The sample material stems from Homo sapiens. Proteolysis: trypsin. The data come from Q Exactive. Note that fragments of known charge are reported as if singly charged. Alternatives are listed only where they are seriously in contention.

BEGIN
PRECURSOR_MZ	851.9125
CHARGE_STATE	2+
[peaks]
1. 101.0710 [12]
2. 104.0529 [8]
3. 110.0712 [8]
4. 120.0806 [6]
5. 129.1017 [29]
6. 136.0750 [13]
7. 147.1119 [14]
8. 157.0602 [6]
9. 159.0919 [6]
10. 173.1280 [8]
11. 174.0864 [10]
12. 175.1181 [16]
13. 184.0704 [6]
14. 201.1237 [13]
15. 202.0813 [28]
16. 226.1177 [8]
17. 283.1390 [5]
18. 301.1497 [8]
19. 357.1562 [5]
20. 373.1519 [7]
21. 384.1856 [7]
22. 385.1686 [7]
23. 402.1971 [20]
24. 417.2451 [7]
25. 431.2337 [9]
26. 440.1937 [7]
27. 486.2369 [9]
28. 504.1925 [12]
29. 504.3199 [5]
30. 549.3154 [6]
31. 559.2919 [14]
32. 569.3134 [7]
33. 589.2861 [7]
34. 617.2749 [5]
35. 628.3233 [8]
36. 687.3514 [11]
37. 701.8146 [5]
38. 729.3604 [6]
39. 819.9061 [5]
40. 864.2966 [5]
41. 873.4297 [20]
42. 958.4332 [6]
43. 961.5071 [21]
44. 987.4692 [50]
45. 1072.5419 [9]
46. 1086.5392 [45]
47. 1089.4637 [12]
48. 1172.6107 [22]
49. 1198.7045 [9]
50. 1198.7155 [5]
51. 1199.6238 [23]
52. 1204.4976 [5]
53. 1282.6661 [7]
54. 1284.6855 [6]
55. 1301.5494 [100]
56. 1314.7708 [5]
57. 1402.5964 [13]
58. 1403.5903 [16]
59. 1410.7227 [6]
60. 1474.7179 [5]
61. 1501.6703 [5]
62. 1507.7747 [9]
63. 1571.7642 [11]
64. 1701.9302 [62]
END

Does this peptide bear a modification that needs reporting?
Yes. Modification list: oxidation on M4.

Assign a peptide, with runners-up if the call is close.
* MPQM(+15.99)IVNWQQQQR, probability 98%

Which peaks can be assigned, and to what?
- 987.4692: y7+
- 1086.5392: y8+
- 1199.6238: y9+
- 873.4297: y6+
- 175.1181: y1+
- 559.2919: y4+
- 101.0710: imm Q
- 504.1925: b4+
- 1571.7642: y12+
- 687.3514: y5+
- 486.2369: internal-PQM(+15.99)I
- 431.2337: y3+
- 1507.7747: y12-CH4SO+
- 104.0529: imm M
- 373.1519: internal-PQM(+15.99)
- 1282.6661: y10-CH4SO+
- 440.1937: b4-CH4SO+
- 159.0919: imm W
- 1410.7227: y11-CH4SO+
- 357.1562: b3+
- 819.9061: prec-CH4SO++
- 617.2749: b5+
- 1474.7179: y11+

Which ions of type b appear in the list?
b3, b4 and b5.

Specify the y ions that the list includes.
y1, y3, y4, y5, y6, y7, y8, y9, y11 and y12.